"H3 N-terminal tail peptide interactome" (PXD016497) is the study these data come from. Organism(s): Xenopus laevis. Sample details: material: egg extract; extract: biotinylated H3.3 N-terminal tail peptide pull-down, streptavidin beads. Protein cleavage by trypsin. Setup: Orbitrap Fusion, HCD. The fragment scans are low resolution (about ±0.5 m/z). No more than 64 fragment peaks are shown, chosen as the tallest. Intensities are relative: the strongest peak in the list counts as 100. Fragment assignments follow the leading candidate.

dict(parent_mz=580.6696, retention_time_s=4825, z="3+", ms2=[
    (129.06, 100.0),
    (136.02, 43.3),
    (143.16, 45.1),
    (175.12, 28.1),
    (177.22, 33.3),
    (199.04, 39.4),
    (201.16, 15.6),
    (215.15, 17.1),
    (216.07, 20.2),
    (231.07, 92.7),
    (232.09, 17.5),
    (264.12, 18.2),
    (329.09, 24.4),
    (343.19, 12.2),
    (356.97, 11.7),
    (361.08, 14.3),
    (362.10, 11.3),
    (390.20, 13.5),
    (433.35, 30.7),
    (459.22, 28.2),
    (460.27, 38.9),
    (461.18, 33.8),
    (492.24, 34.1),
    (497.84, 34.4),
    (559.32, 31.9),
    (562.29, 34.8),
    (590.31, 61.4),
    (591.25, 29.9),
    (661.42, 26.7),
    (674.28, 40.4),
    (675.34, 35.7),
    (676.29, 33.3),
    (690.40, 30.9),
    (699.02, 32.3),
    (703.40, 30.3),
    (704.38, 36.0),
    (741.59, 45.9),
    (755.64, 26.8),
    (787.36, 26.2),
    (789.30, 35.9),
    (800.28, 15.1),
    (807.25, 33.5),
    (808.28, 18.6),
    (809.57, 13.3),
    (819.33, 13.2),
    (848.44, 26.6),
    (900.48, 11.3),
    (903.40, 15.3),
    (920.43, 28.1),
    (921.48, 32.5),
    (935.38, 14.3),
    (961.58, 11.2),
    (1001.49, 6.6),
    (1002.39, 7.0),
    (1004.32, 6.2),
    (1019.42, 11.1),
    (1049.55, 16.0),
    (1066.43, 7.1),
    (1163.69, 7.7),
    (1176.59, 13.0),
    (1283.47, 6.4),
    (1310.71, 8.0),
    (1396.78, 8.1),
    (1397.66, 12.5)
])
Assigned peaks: 231.07 y2+, 201.16 b2+, 329.09 b3+, 492.24 b4+, 807.25 b7+, 920.43 b8+, 1176.59 b10+, 1396.78 b12+, 699.02 b12++, 755.64 b13++, 674.28 y6-H2O+, 661.42 b11-H2O++, 136.02 Y immonium, 808.28 b7+ isotope
Proposed peptides: {"ISKYTDVLKQYGILV": 0.99}
Chemical formula: C82H134N18O23; Calculated monoisotopic mass: 1738.9869 Da; Backbone bonds with an ion: 8 of 14; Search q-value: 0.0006; Measured neutral mass: 1738.987 Da; Residues the ladder does not order: I1-S2, T5-V7, K9-Q10, Y11-G12, L14-V15